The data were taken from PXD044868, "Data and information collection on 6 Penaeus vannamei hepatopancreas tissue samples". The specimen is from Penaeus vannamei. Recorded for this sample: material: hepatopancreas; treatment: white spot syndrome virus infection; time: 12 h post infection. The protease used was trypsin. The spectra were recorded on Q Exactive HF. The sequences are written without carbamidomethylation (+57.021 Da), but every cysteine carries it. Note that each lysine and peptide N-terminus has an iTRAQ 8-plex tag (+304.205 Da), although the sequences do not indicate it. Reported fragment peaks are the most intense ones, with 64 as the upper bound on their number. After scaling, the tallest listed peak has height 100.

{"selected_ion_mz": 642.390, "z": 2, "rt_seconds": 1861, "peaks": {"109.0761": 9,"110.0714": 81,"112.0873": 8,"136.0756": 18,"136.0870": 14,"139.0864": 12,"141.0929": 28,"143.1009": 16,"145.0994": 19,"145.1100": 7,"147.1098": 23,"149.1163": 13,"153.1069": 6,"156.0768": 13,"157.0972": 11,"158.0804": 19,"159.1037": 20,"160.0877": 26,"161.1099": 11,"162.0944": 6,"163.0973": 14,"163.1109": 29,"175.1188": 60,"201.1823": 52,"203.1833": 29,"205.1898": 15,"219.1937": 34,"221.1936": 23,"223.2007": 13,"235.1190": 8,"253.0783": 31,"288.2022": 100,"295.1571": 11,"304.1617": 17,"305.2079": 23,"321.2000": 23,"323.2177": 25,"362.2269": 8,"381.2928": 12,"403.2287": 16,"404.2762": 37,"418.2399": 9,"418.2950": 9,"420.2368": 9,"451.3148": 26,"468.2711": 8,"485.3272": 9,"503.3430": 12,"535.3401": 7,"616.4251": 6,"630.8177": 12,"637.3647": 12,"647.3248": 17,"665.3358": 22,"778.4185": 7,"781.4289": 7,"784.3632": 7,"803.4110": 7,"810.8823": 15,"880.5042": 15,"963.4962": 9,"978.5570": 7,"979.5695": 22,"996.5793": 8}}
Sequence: VLVGAHDLR, probability 0.95
Modified residues: only the fixed ones
Molecular formula: C50[13C]7H98N17[15N]O15
Explained intensity: 28%
Backbone bonds with an ion: 5 of 8
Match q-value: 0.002
Neutral mass: 1282.765 Da
Fragment ions:
175.1188: y1 +R
288.2022: y2 +L
403.2287: y3 +D
880.5042: y8
404.2762: b1 +V
616.4251: b3 +LV
996.5793: b7
978.5570: b7-H2O
110.0714: immonium H
112.0873: immonium R-NH3